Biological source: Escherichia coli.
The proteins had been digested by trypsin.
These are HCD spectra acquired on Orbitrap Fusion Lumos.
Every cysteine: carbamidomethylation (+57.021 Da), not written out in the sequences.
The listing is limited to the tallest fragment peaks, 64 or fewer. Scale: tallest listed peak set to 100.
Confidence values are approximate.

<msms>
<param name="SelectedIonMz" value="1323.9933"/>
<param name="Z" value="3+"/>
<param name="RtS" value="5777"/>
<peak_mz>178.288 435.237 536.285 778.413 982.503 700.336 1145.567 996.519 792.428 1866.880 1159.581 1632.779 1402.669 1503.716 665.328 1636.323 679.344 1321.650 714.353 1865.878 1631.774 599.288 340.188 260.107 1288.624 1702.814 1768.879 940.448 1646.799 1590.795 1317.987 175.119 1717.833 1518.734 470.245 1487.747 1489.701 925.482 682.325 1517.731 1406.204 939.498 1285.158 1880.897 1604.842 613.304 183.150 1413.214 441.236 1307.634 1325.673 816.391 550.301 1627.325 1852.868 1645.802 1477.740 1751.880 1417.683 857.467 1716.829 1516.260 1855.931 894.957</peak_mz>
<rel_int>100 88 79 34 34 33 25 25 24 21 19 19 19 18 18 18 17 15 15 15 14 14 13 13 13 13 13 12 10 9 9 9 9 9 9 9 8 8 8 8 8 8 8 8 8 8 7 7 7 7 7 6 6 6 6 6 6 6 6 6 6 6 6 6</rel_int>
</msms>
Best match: VCPIETPE(+14.02)GPNIGLINSLSVYAQTNEYGFLE(+14.02)TPYR (tentative); VCPIETPE(+14.02)GPNIGLINSLSVYAQTNE(+14.02)YGFLETPYR (tentative)
Source protein: DNA-directed RNA polymerase subunit beta (rpoB, P0A8V4)
Position in protein: 558-592
Organism: Escherichia coli
Precursor neutral mass: 3968.958 Da
Fragment annotation for the first candidate:
y1 175.119
b2 260.107
int. PIE 340.188
y3 435.237
int. PIET 441.236
b4 470.245
y4 536.285
b5 599.288
y5 679.344
b6-H2O 682.325
b6 700.336
y6 792.428
y13++ 816.391
y7 939.498
b8 940.448
y8 996.519
y9 1159.581
y10 1288.624
precursor-H2O+++ 1317.987
b12 1321.650
y11 1402.669
y12 1503.716
b15 1604.842
y29-NH3++ 1627.325
y13 1631.774
y13 13C 1632.779
y14 1702.814
y33++ 1855.931
y15 1865.878
y15 13C 1866.880